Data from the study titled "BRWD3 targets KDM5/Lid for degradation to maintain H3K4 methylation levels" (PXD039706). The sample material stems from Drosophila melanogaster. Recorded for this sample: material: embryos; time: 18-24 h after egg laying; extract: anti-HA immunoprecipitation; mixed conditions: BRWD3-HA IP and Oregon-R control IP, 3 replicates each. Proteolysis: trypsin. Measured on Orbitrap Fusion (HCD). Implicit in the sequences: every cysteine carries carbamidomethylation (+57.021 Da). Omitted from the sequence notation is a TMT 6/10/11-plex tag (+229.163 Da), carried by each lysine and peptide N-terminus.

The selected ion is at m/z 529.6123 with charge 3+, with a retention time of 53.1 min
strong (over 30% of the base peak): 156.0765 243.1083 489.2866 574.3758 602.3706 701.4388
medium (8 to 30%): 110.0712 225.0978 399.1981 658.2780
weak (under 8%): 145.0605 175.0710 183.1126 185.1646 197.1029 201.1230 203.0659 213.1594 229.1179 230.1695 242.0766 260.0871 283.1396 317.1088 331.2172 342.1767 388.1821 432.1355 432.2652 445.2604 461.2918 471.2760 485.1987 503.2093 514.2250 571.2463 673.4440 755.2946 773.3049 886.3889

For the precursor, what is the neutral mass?
1585.815 Da, the result of (m/z minus 1.00728) times 3.

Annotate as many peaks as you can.
110.0712 immonium H | 145.0605 internal SG | 156.0765 y(1)+ | 175.0710 internal DS-CO | 185.1646 internal IV-CO | 201.1230 internal LD-CO | 203.0659 internal DS | 213.1594 internal IV | 225.0978 y(2)-H2O+ | 229.1179 internal LD | 230.1695 whole tag | 242.0766 internal DSG-H2O | 243.1083 y(2)+ | 260.0871 internal DSG | 317.1088 internal SGDG | 331.2172 b(1)+ | 342.1767 y(3)+ | 399.1981 y(4)+ | 432.2652 b(2)+ | 461.2918 a(3)+ | 471.2760 b(3)-H2O+ | 489.2866 b(3)+ | 514.2250 y(5)+ | 571.2463 y(6)+ | 574.3758 a(4)+ | 602.3706 b(4)+ | 658.2780 y(7)+ | 673.4440 a(5)+ | 701.4388 b(5)+ | 755.2946 y(8)-H2O+ | 773.3049 y(8)+ | 886.3889 y(9)+

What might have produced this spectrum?
1) TTGIVLDSGDGVSH: almost certain

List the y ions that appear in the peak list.
y1, y2, y3, y4, y5, y6, y7, y8 and y9.

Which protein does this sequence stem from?
Actin-5C (Act5C, P10987), residues 149 to 162 (not unique: other genes encoding it, 7).